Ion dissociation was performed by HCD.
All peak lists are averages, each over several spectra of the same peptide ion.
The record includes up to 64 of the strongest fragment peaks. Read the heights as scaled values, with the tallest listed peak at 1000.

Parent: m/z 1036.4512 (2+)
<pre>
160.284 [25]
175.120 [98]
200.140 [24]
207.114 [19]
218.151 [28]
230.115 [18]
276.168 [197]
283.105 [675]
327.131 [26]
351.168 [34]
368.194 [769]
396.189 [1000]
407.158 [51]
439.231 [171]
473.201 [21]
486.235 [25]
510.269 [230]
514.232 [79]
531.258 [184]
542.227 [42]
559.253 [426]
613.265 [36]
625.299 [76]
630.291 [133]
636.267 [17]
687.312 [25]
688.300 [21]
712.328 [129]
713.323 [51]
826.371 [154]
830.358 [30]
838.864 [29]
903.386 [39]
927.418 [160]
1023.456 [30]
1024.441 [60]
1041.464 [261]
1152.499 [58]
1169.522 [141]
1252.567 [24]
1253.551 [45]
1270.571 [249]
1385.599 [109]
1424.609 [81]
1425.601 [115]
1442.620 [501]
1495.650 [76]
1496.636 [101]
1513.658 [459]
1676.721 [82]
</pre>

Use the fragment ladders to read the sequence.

For the precursor at m/z 1036.4512 in charge state 2+, the neutral mass is 2070.888 Da.

Series: y; read from: C-terminus; start: water plus a proton (19.018):
y1 175.120: +156.102 = R
y2 276.168: +101.048 = T
y3 439.231: +163.063 = Y
y4 510.269: +71.038 = A
y5 625.299: +115.030 = D
y6 712.328: +87.029 = S
y7 826.371: +114.043 = N
y8 927.418: +101.047 = T
y9 1041.464: +114.046 = N
y10 1169.522: +128.058 = Q
y11 1270.571: +101.049 = T
y12 1385.599: +115.028 = D
y13 1442.620: +57.021 = G
y14 1513.658: +71.038 = A
y15 1676.721: +163.063 = Y
Beyond the last y ion, up to the whole peptide (MH+): 395.17 = a gap (residues unknown)

b ions read from the N-terminal end; the starting point is a proton (1.007):
b(n) 283.105: +282.098 = a gap (residues unknown)
b(n) 396.189: +113.084 = L/I
b(n) 559.253: +163.064 = Y
b(n) 630.291: +71.038 = A
b(n) 687.312: +57.021 = G
b(n) 903.386: +216.074 = a gap consistent with C + L/I, or D + T, or E + S

Partial sequence: [282.098 Da]LYAGDTQNTNSDAYTR. Mass does not tell L from I, so L stands for either.

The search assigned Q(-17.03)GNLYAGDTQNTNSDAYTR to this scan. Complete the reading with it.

The gap of 282.098 is Q(-17.03)GN, calculated 282.096.
Total: 2070.888 Da calculated, 2070.888 Da from the precursor.

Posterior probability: 99%
Labelled peaks: 175.120 y1 | 230.115 internal TQ | 276.168 y2 | 283.105 b3 | 368.194 a4 | 396.189 b4 | 407.158 internal YAGD | 439.231 y3 | 510.269 y4 | 531.258 a5 | 542.227 b5-NH3 | 559.253 b5 | 613.265 b6-NH3 | 625.299 y5 | 630.291 b6 | 687.312 b7 | 712.328 y6 | 713.323 y6 13C | 826.371 y7 | 830.358 y15-NH3 2+ | 838.864 y15 2+ | 903.386 b9 | 927.418 y8 | 1023.456 y9-H2O | 1024.441 y9-NH3 | 1041.464 y9 | 1152.499 y10-NH3 | 1169.522 y10 | 1252.567 y11-H2O | 1253.551 y11-NH3 | 1270.571 y11 | 1385.599 y12 | 1424.609 y13-H2O | 1425.601 y13-NH3 | 1442.620 y13 | 1495.650 y14-H2O | 1496.636 y14-NH3 | 1513.658 y14 | 1676.721 y15